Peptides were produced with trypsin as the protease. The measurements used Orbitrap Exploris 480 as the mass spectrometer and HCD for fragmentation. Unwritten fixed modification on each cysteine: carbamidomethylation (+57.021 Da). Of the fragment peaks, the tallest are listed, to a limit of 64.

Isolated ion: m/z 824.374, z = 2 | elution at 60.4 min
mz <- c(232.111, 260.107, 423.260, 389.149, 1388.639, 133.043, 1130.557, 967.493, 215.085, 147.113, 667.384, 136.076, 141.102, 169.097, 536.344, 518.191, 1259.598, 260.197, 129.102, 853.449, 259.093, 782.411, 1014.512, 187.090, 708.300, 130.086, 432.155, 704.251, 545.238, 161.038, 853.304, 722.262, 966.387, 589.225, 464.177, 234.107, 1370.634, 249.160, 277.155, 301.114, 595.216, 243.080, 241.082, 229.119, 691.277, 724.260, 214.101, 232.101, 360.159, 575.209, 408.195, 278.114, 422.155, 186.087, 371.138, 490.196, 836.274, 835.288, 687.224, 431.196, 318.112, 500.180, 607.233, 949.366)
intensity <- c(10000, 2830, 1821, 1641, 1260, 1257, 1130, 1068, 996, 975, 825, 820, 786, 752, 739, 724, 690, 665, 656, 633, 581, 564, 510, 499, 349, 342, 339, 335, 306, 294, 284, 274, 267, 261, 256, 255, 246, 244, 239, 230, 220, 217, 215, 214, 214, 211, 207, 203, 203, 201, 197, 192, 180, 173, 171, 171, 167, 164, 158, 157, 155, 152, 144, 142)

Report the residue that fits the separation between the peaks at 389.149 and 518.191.
Here the gap is 129.042, a match for glutamate (E) with its residue mass of 129.043.

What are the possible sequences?
1. CVEEYNADMIYLK	high, 99%

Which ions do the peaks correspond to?
129.10 y1-H2O; 130.09 y1-NH3; 133.04 a1; 136.08 Imm-Y; 147.11 y1; 186.09 internal-NA; 229.12 internal-VE; 232.11 a2; 241.08 internal-EE-H2O; 249.16 internal-IY-CO; 259.09 internal-EE; 260.11 b2; 260.20 y2; 277.16 internal-IY; 278.11 internal-YN; 301.11 internal-NAD; 318.11 internal-ADM; 360.16 internal-DMI; 371.14 b3-H2O; 389.15 b3; 408.20 internal-MIY; 422.16 internal-EEY; 423.26 y3; 431.20 internal-ADMI; 432.16 internal-NADM; 464.18 internal-YNAD; 490.20 a4; 500.18 b4-H2O; 518.19 b4; 536.34 y4; 667.38 y5; 782.41 y6; 853.45 y7; 967.49 y8; 1130.56 y9; 1259.60 y10; 1370.63 y11-H2O; 1388.64 y11

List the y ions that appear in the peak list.
y1, y2, y3, y4, y5, y6, y7, y8, y9, y10 and y11.

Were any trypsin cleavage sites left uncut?
The peptide contains none.

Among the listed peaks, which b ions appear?
b2, b3 and b4.

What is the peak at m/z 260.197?
The annotation at m/z 260.197 is y2, which stands for the last 2 residues (LK), charge 1+.